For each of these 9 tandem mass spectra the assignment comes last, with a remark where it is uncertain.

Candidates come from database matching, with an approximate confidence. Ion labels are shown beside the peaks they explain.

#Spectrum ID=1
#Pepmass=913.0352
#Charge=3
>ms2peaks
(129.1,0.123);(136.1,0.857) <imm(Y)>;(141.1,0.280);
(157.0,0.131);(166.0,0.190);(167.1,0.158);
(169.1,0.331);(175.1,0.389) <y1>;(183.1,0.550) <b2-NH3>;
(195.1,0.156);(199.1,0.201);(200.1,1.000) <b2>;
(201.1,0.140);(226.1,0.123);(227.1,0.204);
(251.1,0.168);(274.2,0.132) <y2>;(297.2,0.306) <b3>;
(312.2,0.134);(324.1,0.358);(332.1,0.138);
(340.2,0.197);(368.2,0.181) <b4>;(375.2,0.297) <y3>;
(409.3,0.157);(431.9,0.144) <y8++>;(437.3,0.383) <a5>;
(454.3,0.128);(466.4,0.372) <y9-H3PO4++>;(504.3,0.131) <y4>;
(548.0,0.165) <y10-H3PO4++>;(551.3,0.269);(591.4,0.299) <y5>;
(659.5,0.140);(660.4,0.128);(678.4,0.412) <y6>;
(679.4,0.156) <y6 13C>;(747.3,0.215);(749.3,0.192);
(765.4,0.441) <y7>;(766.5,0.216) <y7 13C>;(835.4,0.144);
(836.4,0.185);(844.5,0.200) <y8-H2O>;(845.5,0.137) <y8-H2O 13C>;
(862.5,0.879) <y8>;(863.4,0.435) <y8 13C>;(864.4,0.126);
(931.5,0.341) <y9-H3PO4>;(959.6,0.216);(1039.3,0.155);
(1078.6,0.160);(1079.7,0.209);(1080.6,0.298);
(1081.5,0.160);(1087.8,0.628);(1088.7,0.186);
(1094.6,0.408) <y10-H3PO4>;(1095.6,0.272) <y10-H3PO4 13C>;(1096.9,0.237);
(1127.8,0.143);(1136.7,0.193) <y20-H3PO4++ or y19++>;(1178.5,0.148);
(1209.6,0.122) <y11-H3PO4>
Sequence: AQPAPPELNS(ph)ESEDYS(ph)PSSSETVR, weak, 60%; AQPAPPELNSES(ph)EDYS(ph)PSSSETVR, weak, 40%

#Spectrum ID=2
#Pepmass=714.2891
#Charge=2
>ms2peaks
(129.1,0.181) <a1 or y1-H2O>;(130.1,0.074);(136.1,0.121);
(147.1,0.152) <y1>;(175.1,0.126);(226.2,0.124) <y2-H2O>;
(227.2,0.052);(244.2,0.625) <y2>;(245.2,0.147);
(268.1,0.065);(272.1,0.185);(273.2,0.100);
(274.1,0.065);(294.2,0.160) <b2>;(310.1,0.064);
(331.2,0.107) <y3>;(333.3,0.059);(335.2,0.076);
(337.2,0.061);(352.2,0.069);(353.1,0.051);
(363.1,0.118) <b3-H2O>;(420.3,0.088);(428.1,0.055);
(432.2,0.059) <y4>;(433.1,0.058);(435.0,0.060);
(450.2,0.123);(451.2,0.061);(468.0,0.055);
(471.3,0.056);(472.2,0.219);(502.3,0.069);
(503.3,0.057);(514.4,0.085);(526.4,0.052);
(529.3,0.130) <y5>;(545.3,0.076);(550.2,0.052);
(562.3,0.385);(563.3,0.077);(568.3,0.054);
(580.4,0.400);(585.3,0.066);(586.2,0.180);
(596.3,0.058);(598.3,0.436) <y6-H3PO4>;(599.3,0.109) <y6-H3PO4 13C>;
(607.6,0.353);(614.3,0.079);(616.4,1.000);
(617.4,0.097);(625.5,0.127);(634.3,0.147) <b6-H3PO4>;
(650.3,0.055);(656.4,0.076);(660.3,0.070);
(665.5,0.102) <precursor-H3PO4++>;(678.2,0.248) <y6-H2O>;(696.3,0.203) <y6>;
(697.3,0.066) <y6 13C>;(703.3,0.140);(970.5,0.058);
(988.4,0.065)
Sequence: RHSSPS(ph)S(ph)PTSPK, moderate, 70%; RHSS(ph)PSS(ph)PTSPK, very weak, 5%; RHS(ph)SPSS(ph)PTSPK, very weak, 5%; RHS(ph)S(ph)PSSPTSPK, very weak, 5%

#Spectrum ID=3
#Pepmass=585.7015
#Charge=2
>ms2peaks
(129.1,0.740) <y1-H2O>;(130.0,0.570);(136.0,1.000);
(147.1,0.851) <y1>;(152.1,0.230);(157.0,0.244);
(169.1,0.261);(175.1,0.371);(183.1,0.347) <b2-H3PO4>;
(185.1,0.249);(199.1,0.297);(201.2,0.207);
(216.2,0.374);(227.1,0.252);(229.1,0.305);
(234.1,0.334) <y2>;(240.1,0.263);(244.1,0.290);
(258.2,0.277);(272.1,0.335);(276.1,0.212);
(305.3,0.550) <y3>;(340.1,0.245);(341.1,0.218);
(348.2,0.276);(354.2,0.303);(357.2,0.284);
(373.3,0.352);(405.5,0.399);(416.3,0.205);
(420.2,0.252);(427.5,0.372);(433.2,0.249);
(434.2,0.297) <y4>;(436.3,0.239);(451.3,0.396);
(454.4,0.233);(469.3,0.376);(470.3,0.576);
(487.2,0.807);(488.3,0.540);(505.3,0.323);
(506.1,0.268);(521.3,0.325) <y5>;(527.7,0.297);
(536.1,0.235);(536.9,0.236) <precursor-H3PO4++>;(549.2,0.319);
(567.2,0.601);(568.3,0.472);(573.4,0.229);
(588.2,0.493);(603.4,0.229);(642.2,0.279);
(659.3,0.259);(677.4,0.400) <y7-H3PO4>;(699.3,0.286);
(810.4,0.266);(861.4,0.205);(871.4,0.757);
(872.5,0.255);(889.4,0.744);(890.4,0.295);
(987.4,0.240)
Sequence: LS(ph)DSS(ph)SEASK, weak, 45%; LS(ph)DS(ph)SSEASK, very weak, 35%; LSDS(ph)S(ph)SEASK, very weak, 15%

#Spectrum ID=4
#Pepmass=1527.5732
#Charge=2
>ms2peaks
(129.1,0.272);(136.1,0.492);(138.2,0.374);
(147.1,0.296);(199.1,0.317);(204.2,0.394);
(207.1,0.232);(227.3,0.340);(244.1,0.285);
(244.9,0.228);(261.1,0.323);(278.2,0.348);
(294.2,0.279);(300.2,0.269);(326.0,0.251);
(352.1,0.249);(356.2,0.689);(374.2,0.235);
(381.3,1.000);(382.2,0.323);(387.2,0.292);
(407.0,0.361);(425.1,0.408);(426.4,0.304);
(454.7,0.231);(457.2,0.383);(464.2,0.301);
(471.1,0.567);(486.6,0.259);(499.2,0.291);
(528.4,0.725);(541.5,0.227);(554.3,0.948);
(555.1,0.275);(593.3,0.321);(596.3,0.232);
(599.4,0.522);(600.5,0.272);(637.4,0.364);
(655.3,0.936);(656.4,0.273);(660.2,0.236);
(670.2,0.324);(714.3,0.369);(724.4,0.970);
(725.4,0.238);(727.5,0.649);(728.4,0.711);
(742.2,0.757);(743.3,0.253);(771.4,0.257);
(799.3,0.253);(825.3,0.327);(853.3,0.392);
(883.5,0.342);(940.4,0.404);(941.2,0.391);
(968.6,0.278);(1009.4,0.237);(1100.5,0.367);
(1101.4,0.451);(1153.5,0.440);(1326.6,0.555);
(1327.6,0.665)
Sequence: no reliable match

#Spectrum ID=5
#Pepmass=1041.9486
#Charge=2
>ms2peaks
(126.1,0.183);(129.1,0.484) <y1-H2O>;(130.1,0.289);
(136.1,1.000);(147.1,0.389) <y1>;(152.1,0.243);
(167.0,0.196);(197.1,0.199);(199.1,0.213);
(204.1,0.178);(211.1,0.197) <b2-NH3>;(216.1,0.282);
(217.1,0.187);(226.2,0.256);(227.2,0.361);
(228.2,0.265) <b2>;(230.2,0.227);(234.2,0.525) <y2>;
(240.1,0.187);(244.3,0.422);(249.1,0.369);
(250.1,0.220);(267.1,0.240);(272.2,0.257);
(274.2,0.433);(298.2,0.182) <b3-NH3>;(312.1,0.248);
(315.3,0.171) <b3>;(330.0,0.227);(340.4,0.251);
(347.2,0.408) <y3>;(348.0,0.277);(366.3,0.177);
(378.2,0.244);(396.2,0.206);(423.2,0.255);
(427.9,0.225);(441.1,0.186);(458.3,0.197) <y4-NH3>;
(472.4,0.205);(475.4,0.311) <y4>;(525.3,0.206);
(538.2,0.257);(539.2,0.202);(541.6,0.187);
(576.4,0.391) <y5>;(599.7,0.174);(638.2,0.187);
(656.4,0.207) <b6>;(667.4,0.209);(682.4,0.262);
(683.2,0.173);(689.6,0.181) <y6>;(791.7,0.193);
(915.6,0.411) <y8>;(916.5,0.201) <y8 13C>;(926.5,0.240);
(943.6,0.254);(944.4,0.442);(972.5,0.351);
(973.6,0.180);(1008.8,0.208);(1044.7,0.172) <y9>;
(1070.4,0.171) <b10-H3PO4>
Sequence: KVSS(ph)SSS(ph)ESEPELTQLSK, very weak, 15%; KVSS(ph)SS(ph)SESEPELTQLSK, very weak, 10%; KVSSSS(ph)S(ph)ESEPELTQLSK, very weak, 10%; KVSSS(ph)S(ph)SESEPELTQLSK, very weak, 10%

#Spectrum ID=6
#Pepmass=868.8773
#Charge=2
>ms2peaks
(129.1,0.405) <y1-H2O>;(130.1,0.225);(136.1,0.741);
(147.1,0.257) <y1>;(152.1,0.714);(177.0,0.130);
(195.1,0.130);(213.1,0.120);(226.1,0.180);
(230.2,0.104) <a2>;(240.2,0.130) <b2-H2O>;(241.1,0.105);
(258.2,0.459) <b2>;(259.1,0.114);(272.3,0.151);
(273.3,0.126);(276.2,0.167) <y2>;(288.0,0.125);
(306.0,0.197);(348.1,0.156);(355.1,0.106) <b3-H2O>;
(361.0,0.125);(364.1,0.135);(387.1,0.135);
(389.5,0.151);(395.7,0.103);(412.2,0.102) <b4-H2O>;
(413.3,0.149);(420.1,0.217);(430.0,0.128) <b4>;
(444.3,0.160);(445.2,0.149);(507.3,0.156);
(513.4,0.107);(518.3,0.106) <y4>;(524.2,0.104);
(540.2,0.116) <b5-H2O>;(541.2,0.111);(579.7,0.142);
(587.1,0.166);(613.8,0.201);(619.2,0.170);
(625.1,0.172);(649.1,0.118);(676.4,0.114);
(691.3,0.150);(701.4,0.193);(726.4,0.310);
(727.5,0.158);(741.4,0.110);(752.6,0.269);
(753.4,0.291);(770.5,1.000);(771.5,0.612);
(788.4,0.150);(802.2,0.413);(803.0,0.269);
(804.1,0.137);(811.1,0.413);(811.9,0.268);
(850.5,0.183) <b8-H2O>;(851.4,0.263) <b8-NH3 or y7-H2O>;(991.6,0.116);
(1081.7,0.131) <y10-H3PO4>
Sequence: QEDGQGPRPSS(ph)IEEK, weak, 55%; QEDGQGPRPS(ph)SIEEK, weak, 45%

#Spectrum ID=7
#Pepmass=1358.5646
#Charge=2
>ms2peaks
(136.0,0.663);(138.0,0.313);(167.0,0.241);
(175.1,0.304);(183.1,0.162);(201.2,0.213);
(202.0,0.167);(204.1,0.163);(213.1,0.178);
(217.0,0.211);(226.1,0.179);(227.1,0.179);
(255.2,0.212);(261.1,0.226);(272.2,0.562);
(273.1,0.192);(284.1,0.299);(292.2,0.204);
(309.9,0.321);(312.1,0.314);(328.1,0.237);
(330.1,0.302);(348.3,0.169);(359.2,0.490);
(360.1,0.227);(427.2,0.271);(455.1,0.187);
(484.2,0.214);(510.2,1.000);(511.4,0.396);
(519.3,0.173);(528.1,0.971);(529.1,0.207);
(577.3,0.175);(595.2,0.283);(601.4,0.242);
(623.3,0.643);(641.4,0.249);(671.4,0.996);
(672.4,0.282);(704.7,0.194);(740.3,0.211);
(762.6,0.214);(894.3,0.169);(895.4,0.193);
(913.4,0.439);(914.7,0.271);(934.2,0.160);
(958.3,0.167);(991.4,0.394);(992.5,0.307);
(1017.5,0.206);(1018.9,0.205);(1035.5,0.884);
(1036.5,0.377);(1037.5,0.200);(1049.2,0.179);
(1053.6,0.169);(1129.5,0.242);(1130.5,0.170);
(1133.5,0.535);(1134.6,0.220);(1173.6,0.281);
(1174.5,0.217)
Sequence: unknown

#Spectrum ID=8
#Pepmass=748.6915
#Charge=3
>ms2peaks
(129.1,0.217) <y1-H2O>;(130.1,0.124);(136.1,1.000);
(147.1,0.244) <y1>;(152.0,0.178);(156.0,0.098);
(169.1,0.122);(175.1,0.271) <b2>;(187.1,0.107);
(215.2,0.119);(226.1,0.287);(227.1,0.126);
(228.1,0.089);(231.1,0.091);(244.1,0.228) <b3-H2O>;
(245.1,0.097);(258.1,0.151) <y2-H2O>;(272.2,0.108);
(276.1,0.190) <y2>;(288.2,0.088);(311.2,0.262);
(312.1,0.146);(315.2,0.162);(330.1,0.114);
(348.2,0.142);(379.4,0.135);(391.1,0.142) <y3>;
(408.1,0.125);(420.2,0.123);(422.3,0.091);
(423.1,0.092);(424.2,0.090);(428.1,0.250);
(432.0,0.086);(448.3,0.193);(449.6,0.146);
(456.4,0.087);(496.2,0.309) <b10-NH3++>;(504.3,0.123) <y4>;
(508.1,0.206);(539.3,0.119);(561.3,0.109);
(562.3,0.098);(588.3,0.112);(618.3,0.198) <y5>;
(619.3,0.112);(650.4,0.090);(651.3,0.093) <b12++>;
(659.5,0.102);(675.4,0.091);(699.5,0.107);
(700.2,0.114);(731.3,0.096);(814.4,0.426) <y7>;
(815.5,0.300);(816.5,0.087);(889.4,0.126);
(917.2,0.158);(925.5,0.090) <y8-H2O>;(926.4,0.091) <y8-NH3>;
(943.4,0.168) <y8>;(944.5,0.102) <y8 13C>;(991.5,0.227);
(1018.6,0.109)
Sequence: SSSAPNVHINT(ph)IEPVNIDEK, moderate, 70%; SSS(ph)APNVHINTIEPVNIDEK, very weak, 25%

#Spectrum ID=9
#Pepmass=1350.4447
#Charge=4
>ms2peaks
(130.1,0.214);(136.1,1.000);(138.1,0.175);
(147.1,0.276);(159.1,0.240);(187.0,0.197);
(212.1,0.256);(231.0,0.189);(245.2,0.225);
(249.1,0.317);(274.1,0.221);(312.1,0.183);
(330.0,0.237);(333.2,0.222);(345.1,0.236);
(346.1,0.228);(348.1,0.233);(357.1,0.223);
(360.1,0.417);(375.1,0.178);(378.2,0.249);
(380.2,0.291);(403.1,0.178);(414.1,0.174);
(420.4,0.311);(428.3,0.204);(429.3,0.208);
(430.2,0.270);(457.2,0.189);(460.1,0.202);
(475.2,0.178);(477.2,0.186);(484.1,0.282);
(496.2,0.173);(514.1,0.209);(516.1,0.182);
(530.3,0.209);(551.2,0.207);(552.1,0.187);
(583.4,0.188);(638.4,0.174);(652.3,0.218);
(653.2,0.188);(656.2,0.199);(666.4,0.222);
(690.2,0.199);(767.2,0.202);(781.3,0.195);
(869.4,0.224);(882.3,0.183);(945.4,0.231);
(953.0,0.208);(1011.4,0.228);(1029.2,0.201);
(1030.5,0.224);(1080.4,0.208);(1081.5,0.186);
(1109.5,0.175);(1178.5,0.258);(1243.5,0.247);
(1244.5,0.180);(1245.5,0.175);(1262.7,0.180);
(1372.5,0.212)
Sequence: no peptide assigned

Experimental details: The analysed material came from Mus musculus. MS instrument: Orbitrap Fusion Lumos. Fragments were measured at unit resolution, so match them within 0.5 m/z.